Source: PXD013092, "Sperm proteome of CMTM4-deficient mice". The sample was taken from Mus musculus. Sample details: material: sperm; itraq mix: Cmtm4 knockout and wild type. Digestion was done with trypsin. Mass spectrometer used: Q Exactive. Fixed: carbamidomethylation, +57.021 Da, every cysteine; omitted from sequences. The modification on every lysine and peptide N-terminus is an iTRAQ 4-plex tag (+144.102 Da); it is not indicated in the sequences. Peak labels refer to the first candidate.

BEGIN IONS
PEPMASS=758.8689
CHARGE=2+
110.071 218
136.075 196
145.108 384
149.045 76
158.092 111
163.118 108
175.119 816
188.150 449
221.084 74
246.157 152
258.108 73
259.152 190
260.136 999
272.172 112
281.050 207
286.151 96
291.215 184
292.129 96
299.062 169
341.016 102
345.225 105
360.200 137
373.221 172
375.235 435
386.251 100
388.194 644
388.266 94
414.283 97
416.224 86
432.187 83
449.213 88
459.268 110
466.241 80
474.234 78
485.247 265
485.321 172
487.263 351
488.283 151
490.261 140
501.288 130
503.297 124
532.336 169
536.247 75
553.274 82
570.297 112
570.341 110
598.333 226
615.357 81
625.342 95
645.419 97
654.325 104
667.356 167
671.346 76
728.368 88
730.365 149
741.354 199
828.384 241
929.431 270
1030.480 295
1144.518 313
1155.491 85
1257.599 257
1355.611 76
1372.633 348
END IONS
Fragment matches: b1 (260.136), y1 (175.119), cleaved tag (145.108), b3 (487.263), y10 (1144.518), y9 (1030.480), y8 (929.431), y11 (1257.599), y7 (828.384), y6 (741.354), immonium Y (136.075), b2 (373.221), b4-18 (570.297), y1-17 (158.092), a3 (459.268), a2 (345.225), y5 (654.325), y2-17 (286.151), int YQ (292.129), y3-17 (449.213), y4 (553.274), y3 (466.241), b5-18 (671.346), y4-17 (536.247)
Top candidate: DLNTTSSTSYQR (99%)
Mods: only the fixed ones | Calculated monoisotopic mass: 1515.7287 Da | Precursor mass error: -3.6 ppm | Bond coverage: 10 of 11 | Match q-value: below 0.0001 | Source protein: Membrane-spanning 4-domains, subfamily A, member 14 (Ms4a14, A0A087WSD2) | Protein positions: 1212-1223 | Neutral mass: 1515.723 Da